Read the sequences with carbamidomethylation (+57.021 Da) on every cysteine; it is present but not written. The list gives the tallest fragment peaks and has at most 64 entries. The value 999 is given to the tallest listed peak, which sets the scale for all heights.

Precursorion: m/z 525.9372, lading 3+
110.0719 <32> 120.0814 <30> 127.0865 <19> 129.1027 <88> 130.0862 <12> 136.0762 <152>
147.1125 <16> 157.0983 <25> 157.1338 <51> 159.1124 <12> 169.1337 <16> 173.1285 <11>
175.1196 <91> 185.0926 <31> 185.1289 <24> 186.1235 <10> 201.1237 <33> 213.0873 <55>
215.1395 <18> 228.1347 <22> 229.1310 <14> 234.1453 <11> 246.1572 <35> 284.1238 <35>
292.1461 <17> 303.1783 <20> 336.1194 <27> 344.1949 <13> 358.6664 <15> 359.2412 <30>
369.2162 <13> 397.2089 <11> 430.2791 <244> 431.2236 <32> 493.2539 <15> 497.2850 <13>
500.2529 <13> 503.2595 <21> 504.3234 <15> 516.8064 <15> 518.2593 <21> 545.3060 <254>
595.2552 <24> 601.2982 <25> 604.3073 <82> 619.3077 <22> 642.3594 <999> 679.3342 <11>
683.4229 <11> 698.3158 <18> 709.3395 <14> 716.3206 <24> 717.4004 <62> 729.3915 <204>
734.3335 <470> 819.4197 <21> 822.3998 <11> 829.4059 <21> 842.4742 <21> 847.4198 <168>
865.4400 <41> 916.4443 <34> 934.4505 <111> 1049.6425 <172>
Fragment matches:
157.10	internal SP-CO
157.13	internal AI-CO
173.13	internal LS-CO
175.12	y1
185.09	internal SP
185.13	internal AI
186.12	b2
201.12	internal LS
213.09	internal PD
229.13	y2-NH3
246.16	y2
284.12	internal PDA
344.19	b4
358.67	b8-H2O++
359.24	y3
397.21	internal PDAI
430.28	y4
431.22	b5
500.25	b6-H2O
518.26	b6
545.31	y5
601.30	b7-H2O
619.31	b7
642.36	y6
716.32	b8-H2O
729.39	y7
734.33	b8
819.42	a9
829.41	b9-H2O
842.47	y8
847.42	b9
916.44	b10-H2O
934.45	b10
Proposed peptide: KGSASSTDLSPDAIAR
Conf.: high
Modifications: none | Elemental formula: C64H110N20O26 | Error: -0.2 ppm | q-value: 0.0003 | Observed mass: 1574.790 Da

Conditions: Organism of origin: Enterobacter cloacae. Conditions of this sample: strain: ATCC 23355; material: cell lysate; extract: streptavidin enrichment of click-labelled proteins. Digested with trypsin. Which instrument? Q Exactive Plus. Multiply charged fragments may be listed at their singly charged m/z, since the data were charge-deconvoluted.